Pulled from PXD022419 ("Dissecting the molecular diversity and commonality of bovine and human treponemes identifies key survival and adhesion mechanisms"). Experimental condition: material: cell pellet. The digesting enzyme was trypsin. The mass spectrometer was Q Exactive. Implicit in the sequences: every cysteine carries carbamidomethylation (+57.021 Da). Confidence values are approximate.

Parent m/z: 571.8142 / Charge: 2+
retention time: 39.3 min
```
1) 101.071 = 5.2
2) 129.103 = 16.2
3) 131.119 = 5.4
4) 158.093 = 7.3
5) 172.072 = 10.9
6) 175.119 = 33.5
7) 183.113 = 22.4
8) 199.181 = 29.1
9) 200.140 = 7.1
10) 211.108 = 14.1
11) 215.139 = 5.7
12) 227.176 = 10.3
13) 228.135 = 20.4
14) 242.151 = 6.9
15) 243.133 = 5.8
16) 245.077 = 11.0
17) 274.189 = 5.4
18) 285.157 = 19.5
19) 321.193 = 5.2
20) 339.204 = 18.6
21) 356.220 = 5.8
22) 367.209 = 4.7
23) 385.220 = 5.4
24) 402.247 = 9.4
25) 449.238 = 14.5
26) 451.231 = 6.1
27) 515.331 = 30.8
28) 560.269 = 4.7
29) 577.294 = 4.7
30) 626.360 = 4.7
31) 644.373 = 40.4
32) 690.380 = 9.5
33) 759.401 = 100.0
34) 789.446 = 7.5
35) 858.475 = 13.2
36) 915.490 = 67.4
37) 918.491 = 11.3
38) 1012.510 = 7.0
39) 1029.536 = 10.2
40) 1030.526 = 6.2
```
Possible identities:
1. LNGVDEIQVR 99%
Modifications: none | Monoisotopic mass: 1141.6091 Da | Matched intensity: 71% | Neutral mass: 1141.614 Da
Interpreted peaks: 101.07 imm(Q) | 158.09 y1-NH3 | 172.07 int NG | 175.12 y1 | 200.14 a2 | 211.11 b2-NH3 | 215.14 int EI-CO | 228.14 b2 | 242.15 int IQ | 243.13 int EI | 245.08 int DE | 274.19 y2 | 285.16 b3 | 385.22 y3-NH3 | 402.25 y3 | 515.33 y4 | 626.36 y5-H2O | 644.37 y5 | 759.40 y6 | 858.48 y7 | 915.49 y8 | 1012.51 y9-NH3 | 1029.54 y9